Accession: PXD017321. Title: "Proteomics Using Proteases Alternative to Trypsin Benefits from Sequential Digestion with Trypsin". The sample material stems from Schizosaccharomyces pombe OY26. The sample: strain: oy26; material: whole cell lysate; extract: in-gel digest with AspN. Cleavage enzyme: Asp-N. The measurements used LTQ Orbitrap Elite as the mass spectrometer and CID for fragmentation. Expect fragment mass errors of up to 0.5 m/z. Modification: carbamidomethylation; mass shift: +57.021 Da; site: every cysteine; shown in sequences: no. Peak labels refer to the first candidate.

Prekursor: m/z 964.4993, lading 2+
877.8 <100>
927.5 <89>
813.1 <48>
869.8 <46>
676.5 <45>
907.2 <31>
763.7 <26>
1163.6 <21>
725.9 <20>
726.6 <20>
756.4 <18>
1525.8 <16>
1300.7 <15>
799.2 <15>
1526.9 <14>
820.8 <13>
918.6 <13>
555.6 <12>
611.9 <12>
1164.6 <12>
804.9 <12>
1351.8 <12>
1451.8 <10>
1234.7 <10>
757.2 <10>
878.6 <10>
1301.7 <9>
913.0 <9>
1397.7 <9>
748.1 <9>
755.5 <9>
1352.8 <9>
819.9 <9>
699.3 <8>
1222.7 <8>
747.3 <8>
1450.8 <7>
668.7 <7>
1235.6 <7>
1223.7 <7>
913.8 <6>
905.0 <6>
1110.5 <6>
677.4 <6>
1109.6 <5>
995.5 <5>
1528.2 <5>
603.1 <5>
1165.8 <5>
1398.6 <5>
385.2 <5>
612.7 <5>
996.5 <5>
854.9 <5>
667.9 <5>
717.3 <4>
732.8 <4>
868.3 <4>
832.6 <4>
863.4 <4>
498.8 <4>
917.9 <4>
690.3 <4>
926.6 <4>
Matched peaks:
385.2 b4-H2O
747.3 b7-H2O or y7-H2O
756.4 b13²⁺
763.7 y13²⁺
813.1 b14²⁺
819.9 y14²⁺
863.4 y15²⁺
877.8 b15²⁺
907.2 y16²⁺
1163.6 y10 or b10
1234.7 b11
1235.6 b11 13C
1300.7 y11
1301.7 y11 13C
1397.7 b12
1398.6 b12 13C
1525.8 y13
1526.9 y13 13C
Best hit: DSSIPKHREIAYNIEVG, probability 0.99
PTMs: none | Precursor mass error: +2.1 ppm | Cleavages seen: 10 of 16 | Neutral mass: 1926.984 Da | Order not shown by the fragments: P5-K6, H7-A11, V16-G17